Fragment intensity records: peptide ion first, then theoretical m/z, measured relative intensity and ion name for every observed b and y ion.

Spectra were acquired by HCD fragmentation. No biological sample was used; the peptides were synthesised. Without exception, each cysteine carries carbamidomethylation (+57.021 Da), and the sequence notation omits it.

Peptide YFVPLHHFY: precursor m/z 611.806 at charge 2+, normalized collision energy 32
mz:182.081 int:500 <y1>
mz:311.139 int:9999 <b2>
mz:329.150 int:700 <y2>
mz:407.206 int:2199 <y6++>
mz:410.207 int:400 <b3>
mz:456.740 int:500 <y7++>
mz:466.208 int:3601 <y3>
mz:603.267 int:2300 <y4>
mz:716.352 int:700 <y5>
mz:813.404 int:7402 <y6>
mz:894.462 int:300 <b7>
mz:912.473 int:1999 <y7>
mz:1059.541 int:500 <y8>

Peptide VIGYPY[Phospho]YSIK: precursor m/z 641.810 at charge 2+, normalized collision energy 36
mz:147.113 int:1000 <y1>
mz:213.160 int:4499 <b2>
mz:260.197 int:400 <y2>
mz:270.181 int:4099 <b3>
mz:347.229 int:1200 <y3>
mz:425.691 int:2800 <y6++>
mz:507.223 int:400 <y7++>
mz:510.292 int:2300 <y4>
mz:753.322 int:800 <y5>
mz:850.375 int:9999 <y6>
mz:1013.438 int:700 <y7>
mz:1070.459 int:3501 <y8>
mz:1183.543 int:200 <y9>

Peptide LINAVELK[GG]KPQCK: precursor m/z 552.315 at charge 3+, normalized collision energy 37
mz:147.113 int:1100 <y1>
mz:227.175 int:1700 <b2>
mz:307.143 int:3501 <y2>
mz:341.218 int:800 <b3>
mz:412.255 int:200 <b4>
mz:435.202 int:400 <y3>
mz:451.747 int:600 <y6++>
mz:508.289 int:1100 <y7++>
mz:532.255 int:9999 <y4>
mz:572.811 int:900 <y8++>
mz:622.345 int:1899 <y9++>
mz:657.864 int:1300 <y10++>
mz:660.350 int:300 <y5>
mz:714.885 int:2199 <y11++>
mz:771.427 int:500 <y12++>
mz:902.488 int:2500 <y6>
mz:1015.572 int:1899 <y7>
mz:1144.614 int:2099 <y8>
mz:1243.683 int:700 <y9>

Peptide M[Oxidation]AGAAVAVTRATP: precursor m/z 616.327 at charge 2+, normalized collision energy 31
mz:116.071 int:2900 <y1>
mz:219.080 int:8398 <b2>
mz:276.101 int:4599 <b3>
mz:347.138 int:4499 <b4>
mz:418.175 int:3899 <b5>
mz:508.271 int:1100 <b11++>
mz:517.244 int:1600 <b6>
mz:545.304 int:2600 <y5>
mz:558.795 int:1300 <b12++>
mz:588.281 int:800 <b7>
mz:644.373 int:2700 <y6>
mz:715.410 int:9999 <y7>
mz:814.478 int:8700 <y8>
mz:885.515 int:8300 <y9>
mz:956.552 int:3000 <y10>
mz:1013.574 int:6000 <y11>
mz:1084.611 int:1400 <y12>
mz:1116.583 int:800 <b12>

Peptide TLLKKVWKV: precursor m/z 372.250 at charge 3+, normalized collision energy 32
mz:118.086 int:3501 <y1>
mz:215.139 int:5600 <b2>
mz:246.181 int:9799 <y2>
mz:328.223 int:400 <b3>
mz:394.263 int:4499 <y6++>
mz:432.261 int:7997 <y3>
mz:450.805 int:5698 <y7++>
mz:499.331 int:1300 <b8++>
mz:507.347 int:2199 <y8++>
mz:531.329 int:3501 <y4>
mz:659.424 int:9999 <y5>
mz:683.481 int:500 <b6>
mz:787.519 int:6401 <y6>
mz:900.603 int:900 <y7>

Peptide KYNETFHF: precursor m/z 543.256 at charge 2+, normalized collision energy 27
mz:166.086 int:600 <y1>
mz:292.166 int:1100 <b2>
mz:303.145 int:6699 <y2>
mz:406.208 int:300 <b3>
mz:450.214 int:1300 <y3>
mz:460.717 int:6000 <b7++>
mz:535.251 int:4099 <b4>
mz:551.261 int:1700 <y4>
mz:636.299 int:700 <b5>
mz:680.304 int:1400 <y5>
mz:783.367 int:8197 <b6>
mz:794.347 int:6801 <y6>
mz:920.426 int:1300 <b7>
mz:957.410 int:9999 <y7>

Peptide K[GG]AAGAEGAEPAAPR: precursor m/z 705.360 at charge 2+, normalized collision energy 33
mz:175.119 int:200 <y1>
mz:272.172 int:1400 <y2>
mz:314.182 int:1899 <b2>
mz:343.209 int:600 <y3>
mz:385.219 int:2500 <b3>
mz:414.246 int:300 <y4>
mz:442.241 int:600 <b4>
mz:511.299 int:4899 <y5>
mz:513.278 int:800 <b5>
mz:640.341 int:900 <y6>
mz:642.321 int:500 <b6>
mz:699.342 int:200 <b7>
mz:711.378 int:600 <y7>
mz:768.400 int:3798 <y8>
mz:770.379 int:300 <b8>
mz:897.442 int:3401 <y9>
mz:899.422 int:900 <b9>
mz:968.480 int:1700 <y10>
mz:1025.501 int:5898 <y11>
mz:1096.538 int:9999 <y12>
mz:1138.549 int:200 <b12>
mz:1167.575 int:3000 <y13>

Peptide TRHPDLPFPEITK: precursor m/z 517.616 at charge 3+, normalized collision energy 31
mz:147.113 int:500 <y1>
mz:248.160 int:900 <y2>
mz:258.156 int:800 <b2>
mz:294.174 int:600 <y5++>
mz:304.151 int:9999 <b5++>
mz:360.693 int:2199 <b6++>
mz:361.245 int:700 <y3>
mz:367.708 int:100 <y6++>
mz:395.215 int:2700 <b3>
mz:409.219 int:1999 <b7++>
mz:416.234 int:1500 <y7++>
mz:472.776 int:100 <y8++>
mz:482.754 int:400 <b8++>
mz:490.287 int:300 <y4>
mz:531.280 int:100 <b9++>
mz:578.816 int:100 <y10++>
mz:587.340 int:7099 <y5>
mz:595.801 int:400 <b10++>
mz:607.295 int:5297 <b5>
mz:720.379 int:3701 <b6>
mz:734.408 int:1700 <y6>
mz:831.461 int:4399 <y7>
mz:944.545 int:500 <y8>
mz:964.500 int:600 <b8>
mz:1190.595 int:100 <b10>

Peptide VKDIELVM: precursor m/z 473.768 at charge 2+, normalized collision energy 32
mz:150.058 int:9999 <y1>
mz:228.171 int:800 <b2>
mz:249.127 int:1700 <y2>
mz:343.198 int:1600 <b3>
mz:456.282 int:1200 <b4>
mz:585.324 int:2800 <b5>
mz:698.408 int:4899 <b6>
mz:719.364 int:3899 <y6>
mz:797.477 int:1100 <b7>

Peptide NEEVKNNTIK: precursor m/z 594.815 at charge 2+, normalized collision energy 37
mz:147.113 int:9301 <y1>
mz:244.093 int:9999 <b2>
mz:260.197 int:2900 <y2>
mz:359.216 int:400 <y6++>
mz:361.245 int:1000 <y3>
mz:373.135 int:7499 <b3>
mz:408.751 int:1500 <y7++>
mz:414.696 int:200 <b7++>
mz:465.220 int:300 <b8++>
mz:472.204 int:1200 <b4>
mz:473.272 int:500 <y8++>
mz:475.287 int:1899 <y4>
mz:537.793 int:1300 <y9++>
mz:589.330 int:5898 <y5>
mz:600.299 int:600 <b5>
mz:714.342 int:700 <b6>
mz:717.425 int:7402 <y6>
mz:816.494 int:5200 <y7>
mz:828.385 int:700 <b7>
mz:929.432 int:900 <b8>
mz:945.536 int:4499 <y8>
mz:1074.579 int:400 <y9>

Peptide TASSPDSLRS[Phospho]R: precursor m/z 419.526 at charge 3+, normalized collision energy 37
mz:173.092 int:8100 <b2>
mz:175.119 int:9999 <y1>
mz:455.711 int:400 <y7++>
mz:498.218 int:600 <y3>
mz:646.268 int:700 <b7>
mz:910.414 int:400 <y7>

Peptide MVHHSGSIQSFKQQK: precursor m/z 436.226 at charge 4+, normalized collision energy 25
mz:147.113 int:600 <y1>
mz:231.116 int:800 <b2>
mz:253.121 int:200 <b4++>
mz:266.166 int:100 <y4++>
mz:275.171 int:200 <y2>
mz:296.637 int:200 <b5++>
mz:339.700 int:200 <y5++>
mz:368.175 int:400 <b3>
mz:368.663 int:100 <b7++>
mz:383.216 int:300 <y6++>
mz:384.212 int:100 <y10+++>
mz:403.230 int:400 <y3>
mz:413.223 int:200 <y11+++>
mz:425.205 int:200 <b8++>
mz:447.246 int:400 <y7++>
mz:458.909 int:1400 <y12+++>
mz:489.235 int:400 <b9++>
mz:489.910 int:100 <b13+++>
mz:503.788 int:300 <y8++>
mz:504.595 int:9999 <y13+++>
mz:531.325 int:600 <y4>
mz:532.751 int:400 <b10++>
mz:537.618 int:6601 <y14+++>
mz:547.304 int:600 <y9++>
mz:575.814 int:1100 <y10++>
mz:606.285 int:100 <b11++>
mz:619.330 int:2199 <y11++>
mz:670.332 int:100 <b12++>
mz:678.393 int:400 <y5>
mz:687.860 int:3501 <y12++>
mz:736.320 int:200 <b7>
mz:765.425 int:1100 <y6>
mz:893.484 int:300 <y7>

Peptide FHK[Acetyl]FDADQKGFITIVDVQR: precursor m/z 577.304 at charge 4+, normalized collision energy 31
mz:175.119 int:1000 <y1>
mz:285.135 int:2500 <b2>
mz:303.178 int:1000 <y2>
mz:308.674 int:600 <y5++>
mz:359.171 int:100 <b5++>
mz:402.246 int:4199 <y3>
mz:455.240 int:1999 <b3>
mz:517.273 int:9999 <y4>
mz:526.596 int:400 <b13+++>
mz:580.280 int:400 <b9++>
mz:602.309 int:500 <b4>
mz:608.791 int:900 <b10++>
mz:616.341 int:9101 <y5>
mz:682.325 int:1899 <b11++>
mz:717.336 int:900 <b5>
mz:729.425 int:1800 <y6>
mz:738.867 int:1400 <b12++>
mz:759.917 int:200 <y13++>
mz:788.373 int:700 <b6>
mz:789.391 int:1500 <b13++>
mz:830.473 int:800 <y7>
mz:903.400 int:1100 <b7>
mz:1031.458 int:1200 <b8>
mz:1159.553 int:100 <b9>

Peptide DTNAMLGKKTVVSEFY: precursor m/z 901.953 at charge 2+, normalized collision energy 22
mz:182.081 int:1250 <y1>
mz:217.082 int:1250 <b2>
mz:329.150 int:3750 <y2>
mz:331.125 int:1250 <b3>
mz:402.162 int:3750 <b4>
mz:458.192 int:625 <y3>
mz:533.202 int:1875 <b5>
mz:545.224 int:2500 <y4>
mz:629.845 int:625 <b12++>
mz:644.293 int:1250 <y5>
mz:646.286 int:2500 <b6>
mz:703.308 int:1250 <b7>
mz:736.895 int:625 <y13++>
mz:737.882 int:6874 <b14++>
mz:793.916 int:1875 <y14++>
mz:811.416 int:9999 <b15++>
mz:831.403 int:625 <b8>
mz:844.440 int:4375 <y15++>
mz:959.498 int:1250 <b9>
mz:1157.620 int:1875 <y10>
mz:1159.614 int:1875 <b11>
mz:1258.682 int:2500 <b12>
mz:1270.704 int:1250 <y11>